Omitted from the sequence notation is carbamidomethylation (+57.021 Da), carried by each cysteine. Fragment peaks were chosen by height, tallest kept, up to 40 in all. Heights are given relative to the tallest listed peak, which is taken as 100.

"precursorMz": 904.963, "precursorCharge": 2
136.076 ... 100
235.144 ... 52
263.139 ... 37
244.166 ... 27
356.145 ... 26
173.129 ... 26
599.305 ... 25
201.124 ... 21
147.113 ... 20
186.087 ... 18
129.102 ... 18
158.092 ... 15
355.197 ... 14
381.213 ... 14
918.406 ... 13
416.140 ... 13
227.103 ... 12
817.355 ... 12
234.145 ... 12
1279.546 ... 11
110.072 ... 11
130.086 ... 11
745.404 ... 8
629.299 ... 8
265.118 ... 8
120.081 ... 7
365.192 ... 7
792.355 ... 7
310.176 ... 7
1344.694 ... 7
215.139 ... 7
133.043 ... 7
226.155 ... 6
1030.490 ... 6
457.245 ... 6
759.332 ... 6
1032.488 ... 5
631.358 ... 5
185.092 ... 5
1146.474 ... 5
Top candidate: SLYTTEQQINHIFSK (firm)
Molecular formula: C81H125N21O26; Explained intensity: 43%; Bond coverage: 7 of 14; Observed mass: 1807.911 Da; Order not fixed by the main ion series: S1-L2, Y3-T4, T5-I9, H11-I12
Annotated peaks: 147.113: y1+ | 234.145: y2+ | 381.213: y3+ | 631.358: y5+ | 745.404: y6+ | 1344.694: y11+ | 201.124: b2+ | 129.102: y1-H2O+ | 130.086: y1-NH3+ | 173.129: a2+ | 365.192: INH internal | 110.072: imm. H | 120.081: imm. F | 136.076: imm. Y

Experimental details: Organisms in this study: Spodoptera frugiperda and Trichoplusia ni. Sample conditions: strain: Sf21; material: cells; extract: tryptic peptides, high pH reversed-phase prefractionated; method: MaxQuant Andromeda peak list, HCD FTMS. Enzymatic digestion was performed using trypsin. The peak lists were processed by MaxQuant, which moves fragments of known charge to their 1+ m/z.